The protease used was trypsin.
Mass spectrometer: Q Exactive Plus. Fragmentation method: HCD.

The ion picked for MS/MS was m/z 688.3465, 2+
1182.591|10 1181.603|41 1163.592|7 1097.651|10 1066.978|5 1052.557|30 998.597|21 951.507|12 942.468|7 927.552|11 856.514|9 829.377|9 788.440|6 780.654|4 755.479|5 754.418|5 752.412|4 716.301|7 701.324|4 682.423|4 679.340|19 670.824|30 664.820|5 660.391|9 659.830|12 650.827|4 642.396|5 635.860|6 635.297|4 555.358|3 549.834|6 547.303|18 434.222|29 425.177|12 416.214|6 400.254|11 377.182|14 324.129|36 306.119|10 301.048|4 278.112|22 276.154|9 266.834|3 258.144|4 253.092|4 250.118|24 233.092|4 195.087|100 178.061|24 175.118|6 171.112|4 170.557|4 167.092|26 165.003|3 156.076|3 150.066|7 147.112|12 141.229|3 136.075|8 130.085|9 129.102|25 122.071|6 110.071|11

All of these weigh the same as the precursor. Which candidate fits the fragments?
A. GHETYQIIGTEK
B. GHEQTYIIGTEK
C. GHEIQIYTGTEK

Which one? A, GHETYQIIGTEK. Matched b and y ions per candidate: 16 for A, 13 for B and 9 for C.

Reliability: very high
Peak labels: y1 at 147.112; y2 at 276.154; y4 at 434.222; y5 at 547.303; y6 at 660.391; y7 at 788.440; y8 at 951.507; y9 at 1052.557; y10 at 1181.603; y11(2+) at 659.830; b2 at 195.087; b3 at 324.129; b4 at 425.177; b6 at 716.301; b7 at 829.377; b8 at 942.468; y1-H2O at 129.102; y1-NH3 at 130.085; y2-H2O at 258.144; y4-H2O at 416.214; y10-H2O at 1163.592; y11-H2O(2+) at 650.827; b3-H2O at 306.119; a2 at 167.092; precursor-H2O(2+) at 679.340; internal IG at 171.112; imm(H) at 110.071; imm(Y) at 136.075
Likely also present: NYVAATINKPGVK/2 at m/z 687.89, with b2 at 278.112; b3 at 377.182; y4 at 400.254; y7 at 755.479; y9 at 927.552; y10 at 998.597